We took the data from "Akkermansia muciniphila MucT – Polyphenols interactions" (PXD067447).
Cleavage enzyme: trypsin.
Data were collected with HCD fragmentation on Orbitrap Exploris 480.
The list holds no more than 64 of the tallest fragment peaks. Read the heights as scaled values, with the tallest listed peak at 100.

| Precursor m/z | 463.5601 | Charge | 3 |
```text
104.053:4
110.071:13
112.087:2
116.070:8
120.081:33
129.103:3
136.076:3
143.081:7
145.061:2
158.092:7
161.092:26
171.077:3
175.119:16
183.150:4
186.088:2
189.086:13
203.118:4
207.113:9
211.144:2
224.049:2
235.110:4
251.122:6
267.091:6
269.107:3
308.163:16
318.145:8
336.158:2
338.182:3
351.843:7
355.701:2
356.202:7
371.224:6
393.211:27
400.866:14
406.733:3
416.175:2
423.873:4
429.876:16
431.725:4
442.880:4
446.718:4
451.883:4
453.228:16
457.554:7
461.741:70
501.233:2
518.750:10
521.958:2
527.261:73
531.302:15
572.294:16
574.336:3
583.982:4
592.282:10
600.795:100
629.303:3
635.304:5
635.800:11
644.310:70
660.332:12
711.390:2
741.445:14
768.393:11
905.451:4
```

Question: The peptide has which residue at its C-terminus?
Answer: R (arginine).

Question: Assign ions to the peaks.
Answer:
  175.119 y1
  338.182 y2
  572.294 y4
  393.211 y6²⁺
  461.741 y7²⁺
  527.261 y8²⁺
  351.843 y8³⁺
  600.795 y9²⁺
  400.866 y9³⁺
  644.310 y10²⁺
  429.876 y10³⁺
  189.086 b2
  336.158 b3
  158.092 y1-NH3
  768.393 y6-NH3
  905.451 y7-NH3
  453.228 y7-NH3²⁺
  518.750 y8-NH3²⁺
  592.282 y9-NH3²⁺
  635.304 y10-H2O²⁺
  635.800 y10-NH3²⁺
  171.077 b2-H2O
  318.145 b3-H2O
  161.092 a2
  308.163 a3
  457.554 p-H2O³⁺
  207.113 SF-CO internal
  235.110 SF internal
  269.107 MH internal
  416.175 FMH internal
  104.053 imm(M)
  110.071 imm(H)
  112.087 imm(R-NH3)
  120.081 imm(F)
  136.076 imm(Y)

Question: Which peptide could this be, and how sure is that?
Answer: TSFMHGRPHYR
ID confidence: very strong, 99%